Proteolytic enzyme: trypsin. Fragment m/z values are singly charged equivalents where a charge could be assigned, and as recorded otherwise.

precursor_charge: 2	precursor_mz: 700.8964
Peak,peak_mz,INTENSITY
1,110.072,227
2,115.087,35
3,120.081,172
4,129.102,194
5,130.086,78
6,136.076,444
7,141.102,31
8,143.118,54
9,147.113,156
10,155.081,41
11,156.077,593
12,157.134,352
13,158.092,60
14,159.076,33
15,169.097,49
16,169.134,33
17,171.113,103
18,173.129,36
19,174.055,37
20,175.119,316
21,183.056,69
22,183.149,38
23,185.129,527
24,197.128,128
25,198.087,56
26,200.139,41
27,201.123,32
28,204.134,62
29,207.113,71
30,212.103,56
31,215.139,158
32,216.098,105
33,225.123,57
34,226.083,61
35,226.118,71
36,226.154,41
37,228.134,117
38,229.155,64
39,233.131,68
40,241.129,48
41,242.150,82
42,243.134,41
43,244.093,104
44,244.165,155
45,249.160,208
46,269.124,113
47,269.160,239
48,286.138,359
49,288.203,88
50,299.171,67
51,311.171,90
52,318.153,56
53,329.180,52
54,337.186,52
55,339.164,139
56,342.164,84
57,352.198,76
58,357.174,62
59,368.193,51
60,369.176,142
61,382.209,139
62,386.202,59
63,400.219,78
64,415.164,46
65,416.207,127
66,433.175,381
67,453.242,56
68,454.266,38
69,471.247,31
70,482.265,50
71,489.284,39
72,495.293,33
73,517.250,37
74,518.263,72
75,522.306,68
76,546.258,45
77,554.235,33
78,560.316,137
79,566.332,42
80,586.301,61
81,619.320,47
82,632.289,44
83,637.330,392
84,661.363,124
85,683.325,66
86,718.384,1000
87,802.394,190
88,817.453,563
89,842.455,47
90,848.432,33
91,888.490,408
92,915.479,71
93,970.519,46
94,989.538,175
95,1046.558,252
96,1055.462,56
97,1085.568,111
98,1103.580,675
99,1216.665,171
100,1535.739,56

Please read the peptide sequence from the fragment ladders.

Precursor record: m/z 700.8964 | charge 2+ | neutral mass 1399.778 Da.

The y series goes from the C-terminus, and its starting value is water plus a proton (19.018):
y1 175.119: +156.101 = R
y(n) 560.316: +385.197 = a gap of unknown composition
y(n) 661.363: +101.047 = T
y(n) 718.384: +57.021 = G
y(n) 817.453: +99.069 = V
y(n) 888.490: +71.037 = A
y(n) 989.538: +101.048 = T
y(n) 1046.558: +57.020 = G
y(n) 1103.580: +57.022 = G
y(n) 1216.665: +113.085 = L/I
The gap from the last y ion to the whole peptide (MH+) is 184.12, which corresponds to a gap that could be A + L/I

Partial sequence: <184.12>LGGTAVGT<385.197>R. Any L could be I.

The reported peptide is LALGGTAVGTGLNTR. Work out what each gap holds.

- LA: calculated 184.121, observed 184.12
- GLNT: calculated 385.196, observed 385.197
Peptide mass: 1399.778 Da (calculated).

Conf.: high
Explained peaks:
* 157.13 = a2
* 158.09 = y1-NH3
* 175.12 = y1
* 185.13 = b2
* 198.09 = int. GGT-H2O
* 216.10 = int. GGT
* 228.13 = int. LGG
* 242.15 = int. ALG
* 299.17 = int. ALGG
* 311.17 = int. LNT-H2O
* 329.18 = int. LNT
* 386.20 = int. TGLN
* 495.29 = b6-H2O
* 560.32 = y5
* 566.33 = b7-H2O
* 661.36 = y6
* 718.38 = y7
* 817.45 = y8
* 888.49 = y9
* 989.54 = y10
* 1046.56 = y11
* 1085.57 = y12-H2O
* 1103.58 = y12
* 1216.67 = y13